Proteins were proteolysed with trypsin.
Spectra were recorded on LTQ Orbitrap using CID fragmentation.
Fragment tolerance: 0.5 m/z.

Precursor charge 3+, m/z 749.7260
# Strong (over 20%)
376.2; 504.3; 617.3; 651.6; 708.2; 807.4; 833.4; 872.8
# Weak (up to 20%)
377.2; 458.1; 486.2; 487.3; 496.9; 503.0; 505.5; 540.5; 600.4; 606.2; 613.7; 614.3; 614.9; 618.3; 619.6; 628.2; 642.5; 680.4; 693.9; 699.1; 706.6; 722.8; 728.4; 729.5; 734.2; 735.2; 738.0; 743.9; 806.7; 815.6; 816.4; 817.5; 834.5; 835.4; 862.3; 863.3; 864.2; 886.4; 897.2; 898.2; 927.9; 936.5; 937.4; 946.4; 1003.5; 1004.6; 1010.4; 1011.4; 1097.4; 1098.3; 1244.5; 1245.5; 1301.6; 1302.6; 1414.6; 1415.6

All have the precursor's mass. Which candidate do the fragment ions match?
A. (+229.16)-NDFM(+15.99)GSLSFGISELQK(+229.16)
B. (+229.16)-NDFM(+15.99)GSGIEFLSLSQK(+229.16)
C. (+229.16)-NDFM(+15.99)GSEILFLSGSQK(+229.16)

Candidate A, (+229.16)-NDFM(+15.99)GSLSFGISELQK(+229.16). Ion matches (b and y): 14 for A, 4 for B and 5 for C.

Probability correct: 99%
Annotated peaks:
708.2: b11++
872.8: b14++
504.3: y2
651.6: b10++
376.2: y1
617.3: y3
833.4: y5
936.5: b15++
1010.4: b7
806.7: b13-H2O++
1011.4: b7 13C
618.3: y3 13C
1244.5: b9
834.5: y5 13C
377.2: y1 13C
487.3: y2-NH3
1245.5: b9 13C
1414.6: b11
1003.5: y7
728.4: y4-H2O
1097.4: b8
1301.6: b10
1098.3: b8 13C
1302.6: b10 13C
735.2: b4-H2O
729.5: y4-H2O 13C
606.2: b3
600.4: y3-NH3
946.4: y6
1004.6: y7 13C